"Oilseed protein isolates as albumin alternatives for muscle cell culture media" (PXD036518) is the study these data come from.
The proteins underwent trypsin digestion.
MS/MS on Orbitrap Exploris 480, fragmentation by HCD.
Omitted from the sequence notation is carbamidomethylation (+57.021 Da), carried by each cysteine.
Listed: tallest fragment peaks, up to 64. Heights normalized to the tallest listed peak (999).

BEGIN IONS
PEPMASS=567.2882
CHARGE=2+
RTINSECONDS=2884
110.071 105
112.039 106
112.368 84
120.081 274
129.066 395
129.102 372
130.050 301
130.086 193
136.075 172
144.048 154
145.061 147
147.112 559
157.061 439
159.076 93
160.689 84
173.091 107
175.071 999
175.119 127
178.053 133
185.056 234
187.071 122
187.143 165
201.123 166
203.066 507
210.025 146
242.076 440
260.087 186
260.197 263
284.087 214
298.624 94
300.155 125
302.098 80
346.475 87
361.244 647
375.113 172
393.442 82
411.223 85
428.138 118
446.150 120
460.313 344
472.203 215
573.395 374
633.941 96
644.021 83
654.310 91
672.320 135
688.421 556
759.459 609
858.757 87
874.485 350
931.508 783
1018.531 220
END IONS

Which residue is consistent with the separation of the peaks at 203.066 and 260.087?
Subtraction gives 57.021, which matches the residue mass of glycine (G) (57.021).

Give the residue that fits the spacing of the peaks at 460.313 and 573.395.
For a gap of 113.082, the match is leucine or isoleucine (L/I), with residue mass 113.084.

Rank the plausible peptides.
DSGDADIVTLK (0.99)

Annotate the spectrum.
175.071 (a(2)) | 931.508 (y(9)) | 361.244 (y(3)) | 759.459 (y(7)) | 147.112 (y(1)) | 688.421 (y(6)) | 203.066 (b(2)) | 242.076 (b(3)-H2O) | 573.395 (y(5)) | 129.102 (y(1)-H2O) | 874.485 (y(8)) | 460.313 (y(4)) | 260.197 (y(2)) | 185.056 (b(2)-H2O) | 1018.531 (y(10)) | 130.086 (y(1)-NH3) | 260.087 (b(3)) | 375.113 (b(4)) | 201.123 (internal VT) | 145.061 (internal SG) | 300.155 (internal ADI) | 187.071 (internal DA) | 446.150 (b(5)) | 428.138 (b(5)-H2O) | 159.076 (internal DA-CO) | 302.098 (internal DAD)